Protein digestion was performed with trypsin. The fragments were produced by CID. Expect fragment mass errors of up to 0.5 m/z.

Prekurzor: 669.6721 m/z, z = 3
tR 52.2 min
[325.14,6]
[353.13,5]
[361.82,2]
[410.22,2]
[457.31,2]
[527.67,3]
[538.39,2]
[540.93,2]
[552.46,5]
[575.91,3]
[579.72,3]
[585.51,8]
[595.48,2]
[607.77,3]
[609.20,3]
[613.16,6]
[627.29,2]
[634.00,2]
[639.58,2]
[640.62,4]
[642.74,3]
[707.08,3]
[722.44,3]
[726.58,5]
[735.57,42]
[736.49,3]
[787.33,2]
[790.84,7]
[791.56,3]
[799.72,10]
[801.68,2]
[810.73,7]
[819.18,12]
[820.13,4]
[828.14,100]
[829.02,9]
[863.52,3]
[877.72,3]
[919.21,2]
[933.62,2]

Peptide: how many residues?
19 amino acid residues.

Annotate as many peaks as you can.
457.31 (y4), 722.44 (y6 +HK), 575.91 (y10²⁺), 707.08 (y12²⁺ +DF), 735.57 (y13²⁺ +G), 799.72 (y14²⁺ +Q), 828.14 (y15²⁺ +G), 877.72 (y16²⁺ +V), 353.13 (b4), 410.22 (b5 +G), 538.39 (b6 +Q), 595.48 (b7 +G), 819.18 (y15-H2O²⁺), 585.51 (y5 or y16³⁺)

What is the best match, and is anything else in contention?
1. (pyro)-QAAVGQGDFSLLDHKGQPR (very high, 99%)

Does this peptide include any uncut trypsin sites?
n = 1; after K15.

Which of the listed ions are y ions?
y4, y6, y10, y12, y13, y14, y15 and y16.

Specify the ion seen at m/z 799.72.
The annotation at m/z 799.72 is y14²⁺, which stands for the last 14 residues (QGDFSLLDHKGQPR), charge 2+.